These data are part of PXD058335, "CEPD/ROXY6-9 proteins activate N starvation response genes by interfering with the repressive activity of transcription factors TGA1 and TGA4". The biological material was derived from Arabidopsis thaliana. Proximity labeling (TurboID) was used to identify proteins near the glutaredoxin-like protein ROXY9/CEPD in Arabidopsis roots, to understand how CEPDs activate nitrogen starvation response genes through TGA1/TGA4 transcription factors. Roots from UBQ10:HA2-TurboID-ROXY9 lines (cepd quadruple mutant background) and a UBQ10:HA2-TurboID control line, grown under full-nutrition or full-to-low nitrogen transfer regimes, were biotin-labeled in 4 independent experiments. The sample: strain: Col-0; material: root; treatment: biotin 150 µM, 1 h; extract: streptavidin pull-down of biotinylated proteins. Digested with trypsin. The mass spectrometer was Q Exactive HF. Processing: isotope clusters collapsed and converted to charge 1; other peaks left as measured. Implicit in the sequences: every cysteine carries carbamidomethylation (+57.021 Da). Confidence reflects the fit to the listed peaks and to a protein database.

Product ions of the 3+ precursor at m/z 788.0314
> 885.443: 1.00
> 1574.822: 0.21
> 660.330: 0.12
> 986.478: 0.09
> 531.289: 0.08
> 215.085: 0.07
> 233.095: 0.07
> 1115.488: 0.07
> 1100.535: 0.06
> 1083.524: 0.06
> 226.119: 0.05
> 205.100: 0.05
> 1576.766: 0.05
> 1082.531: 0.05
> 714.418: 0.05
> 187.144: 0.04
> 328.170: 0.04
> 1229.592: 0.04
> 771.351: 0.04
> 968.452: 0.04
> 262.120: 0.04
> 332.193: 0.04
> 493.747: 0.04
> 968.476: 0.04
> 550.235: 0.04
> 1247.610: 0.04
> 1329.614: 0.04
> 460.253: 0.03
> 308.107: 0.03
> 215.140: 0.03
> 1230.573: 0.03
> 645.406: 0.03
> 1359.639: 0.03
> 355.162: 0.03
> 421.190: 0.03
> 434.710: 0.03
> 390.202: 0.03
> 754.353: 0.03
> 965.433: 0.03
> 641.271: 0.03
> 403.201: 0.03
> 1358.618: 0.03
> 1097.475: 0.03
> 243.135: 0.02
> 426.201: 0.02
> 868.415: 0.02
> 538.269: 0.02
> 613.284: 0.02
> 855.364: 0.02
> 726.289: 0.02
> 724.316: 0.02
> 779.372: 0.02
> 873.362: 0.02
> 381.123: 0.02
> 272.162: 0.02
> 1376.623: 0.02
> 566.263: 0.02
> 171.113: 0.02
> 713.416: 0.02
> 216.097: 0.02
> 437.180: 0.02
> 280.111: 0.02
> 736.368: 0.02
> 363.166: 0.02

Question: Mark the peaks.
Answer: y3 +NAK 332.193 | y4 +Q 460.253 | y5 +A 531.289 | y6 +E 660.330 | y8 +PQ 885.443 | y9 +T 986.478 | y9 2+ 493.747 | y10 +N 1100.535 | y11 +F 1247.610 | b2 +MT 233.095 | b4 +LG 403.201 | b5 +Y 566.263 | b6 +C 726.289 | b7 +F 873.362 | b9 +IE 1115.488 | y8-NH3 868.415 | y8-NH3 2+ 434.710 | y9-H2O 968.476 | y10-H2O 1082.531 | y11-H2O 1229.592 | y11-NH3 1230.573 | y13-H2O 2+ 736.368 | b2-H2O 215.085 | b3-H2O 328.170 | b7-H2O 855.364 | b9-H2O 1097.475 | a2 205.100 | a5 538.269 | internal LG 171.113 | internal TL-CO 187.144 | internal TL 215.140 | internal NT 216.097 | internal PQ 226.119 | internal IE 243.135 | internal FN 262.120 | internal TLG 272.162 | internal CF-CO 280.111 | internal CF 308.107 | internal PQE 355.162 | internal FNT 363.166 | internal GYC 381.123 | internal FIE 390.202 | internal CFI 421.190 | internal PQEA 426.201 | internal CFIE 550.235

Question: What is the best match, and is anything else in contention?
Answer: MTLGYCFIEFNTPQEAQNAK (prob. 0.99)

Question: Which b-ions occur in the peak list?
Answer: b2, b4, b5, b6, b7 and b9.

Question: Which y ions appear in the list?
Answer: y3, y4, y5, y6, y8, y9, y10 and y11.

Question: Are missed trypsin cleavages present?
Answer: No, none.

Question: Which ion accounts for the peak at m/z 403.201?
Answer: The ion b4 accounts for m/z 403.201: the first 4 residues (MTLG), charge 1+.